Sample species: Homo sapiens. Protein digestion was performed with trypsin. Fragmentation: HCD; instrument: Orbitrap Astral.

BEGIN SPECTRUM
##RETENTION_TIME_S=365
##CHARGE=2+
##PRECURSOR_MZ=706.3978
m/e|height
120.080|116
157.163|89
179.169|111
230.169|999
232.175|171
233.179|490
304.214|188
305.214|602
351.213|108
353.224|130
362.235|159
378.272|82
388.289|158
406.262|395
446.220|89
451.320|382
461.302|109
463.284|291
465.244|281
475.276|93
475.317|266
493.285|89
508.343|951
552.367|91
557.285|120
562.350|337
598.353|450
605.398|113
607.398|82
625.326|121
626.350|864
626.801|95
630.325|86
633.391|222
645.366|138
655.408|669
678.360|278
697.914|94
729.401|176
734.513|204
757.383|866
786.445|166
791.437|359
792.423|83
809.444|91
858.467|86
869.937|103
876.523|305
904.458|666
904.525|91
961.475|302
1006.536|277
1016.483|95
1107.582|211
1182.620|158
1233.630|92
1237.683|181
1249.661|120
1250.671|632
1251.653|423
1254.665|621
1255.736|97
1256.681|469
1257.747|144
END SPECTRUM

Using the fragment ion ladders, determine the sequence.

Precursor neutral mass is 1410.781 Da (m/z 706.3978, charge state 2+).

y series | from C-terminus | start H2O + H+ (19.018):
y1 451.320: +432.302 = K(+304.21)
y2 508.343: +57.023 = G
y3 655.408: +147.065 = F
y4 786.445: +131.037 = M
y6 1006.536: +220.091 = a gap that fits G + Y (order open)
From: last y ion; to: whole peptide (MH+); difference: 405.25 = T with the terminal +304.21

Reading the b ions from the N-terminus, with a proton (1.007) as the start:
b1 406.262: +405.255 = T with the terminal +304.21
b2 463.284: +57.022 = G
b3 626.350: +163.066 = Y
b4 757.383: +131.033 = M
b5 904.458: +147.075 = F
b6 961.475: +57.017 = G
MH+ - H2O - last b ion: 432.30 = K(+304.21)

Spectrum assigned to [TMTpro]-TGYMFGK[TMTpro] (calc. 1410.783 Da).

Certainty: 99%
Marked peaks:
- 508.343: y2
- 757.383: b4
- 626.350: b3
- 655.408: y3
- 904.458: b5
- 305.214: tag ion
- 598.353: a3
- 406.262: b1
- 451.320: y1
- 961.475: b6
- 463.284: b2
- 1006.536: y6
- 786.445: y4
- 120.080: imm(F)
- 378.272: a1